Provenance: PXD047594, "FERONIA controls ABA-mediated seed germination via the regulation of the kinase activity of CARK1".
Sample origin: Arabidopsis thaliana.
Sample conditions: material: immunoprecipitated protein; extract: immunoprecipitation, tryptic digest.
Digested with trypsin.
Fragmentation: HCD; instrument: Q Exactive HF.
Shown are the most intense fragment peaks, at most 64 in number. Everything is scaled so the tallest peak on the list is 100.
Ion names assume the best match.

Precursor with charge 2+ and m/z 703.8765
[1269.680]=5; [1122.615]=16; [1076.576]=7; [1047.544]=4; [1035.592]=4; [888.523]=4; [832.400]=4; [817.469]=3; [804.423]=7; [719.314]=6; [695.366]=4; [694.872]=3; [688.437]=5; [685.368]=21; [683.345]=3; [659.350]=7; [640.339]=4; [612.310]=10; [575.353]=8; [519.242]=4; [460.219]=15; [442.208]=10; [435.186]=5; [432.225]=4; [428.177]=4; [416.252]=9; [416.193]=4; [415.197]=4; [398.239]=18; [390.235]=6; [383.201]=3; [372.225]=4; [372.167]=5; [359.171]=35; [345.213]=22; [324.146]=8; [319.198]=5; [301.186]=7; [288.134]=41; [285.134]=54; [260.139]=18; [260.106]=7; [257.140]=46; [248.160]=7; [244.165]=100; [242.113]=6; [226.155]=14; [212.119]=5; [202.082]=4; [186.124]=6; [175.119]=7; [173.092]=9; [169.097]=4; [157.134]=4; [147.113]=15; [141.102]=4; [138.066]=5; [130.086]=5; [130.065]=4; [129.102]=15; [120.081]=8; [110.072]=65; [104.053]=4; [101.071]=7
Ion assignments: 147.113 is y1, 248.160 is y2, 319.198 is y3, 390.235 is y4, 575.353 is y5, 688.437 is y6, 817.469 is y7, 888.523 is y8, 1035.592 is y9, 1122.615 is y10, 1269.680 is y11, 285.134 is b2, 372.167 is b3, 519.242 is b4, 719.314 is b6, 832.400 is b7, 129.102 is y1-H2O, 130.086 is y1-NH3, 301.186 is y3-H2O, 372.225 is y4-H2O, 257.140 is a2, 694.872 is prec-H2O 2+, 695.366 is prec-NH3 2+, 435.186 is int SFAE, 110.072 is H immonium, 120.081 is F immonium
First choice: HFSFAEIK(cam)AATK [highly likely, 90%]
Elemental formula: C65H99N17O18
Cleavages seen: 11 of 11
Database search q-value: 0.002